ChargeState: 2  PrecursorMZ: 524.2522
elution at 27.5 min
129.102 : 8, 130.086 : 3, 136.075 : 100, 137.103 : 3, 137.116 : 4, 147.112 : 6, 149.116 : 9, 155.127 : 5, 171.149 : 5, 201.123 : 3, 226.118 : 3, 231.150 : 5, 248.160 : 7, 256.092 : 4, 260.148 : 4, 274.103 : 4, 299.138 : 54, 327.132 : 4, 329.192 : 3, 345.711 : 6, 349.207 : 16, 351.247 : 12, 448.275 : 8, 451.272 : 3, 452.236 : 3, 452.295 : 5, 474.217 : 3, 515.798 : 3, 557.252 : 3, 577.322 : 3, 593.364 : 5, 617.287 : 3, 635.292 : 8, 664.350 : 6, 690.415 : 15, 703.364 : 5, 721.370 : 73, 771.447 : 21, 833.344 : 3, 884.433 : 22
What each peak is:
m/z 147.11: y1+
m/z 248.16: y2+
m/z 349.21: y3+
m/z 448.28: y4+
m/z 577.32: y5+
m/z 664.35: y6+
m/z 721.37: y7+
m/z 884.43: y8+
m/z 327.13: b2+
m/z 129.10: y1-H2O+
m/z 130.09: y1-NH3+
m/z 703.36: y7-H2O+
m/z 299.14: a2+
m/z 201.12: VT internal
m/z 256.09: GSE-H2O internal
m/z 274.10: GSE internal
m/z 136.08: Y immonium
Sequence: YYGSEVTTK - very high, 99%
Modifications: none
Molecular formula: C47H70N10O17
Error: -2.1 ppm
Matched intensity: 71%
Bonds covered: 8 of 8
From protein: Urokinase-type plasminogen activator (PLAU, P00749)
Species: Homo sapiens
Observed mass: 1046.490 Da
Stretches of unproven order: none

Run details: Species: Homo sapiens. Conditions of this sample: material: conditioned medium (secretome); treatment: normoxia (21% oxygen); time: 24 h; medium: serum-free DMEM; method: SILAC (heavy R10/K8 and light R0/K0, mixed 1:1); silac mix: bone tropic light, parental heavy. Note that fragmentation was by HCD.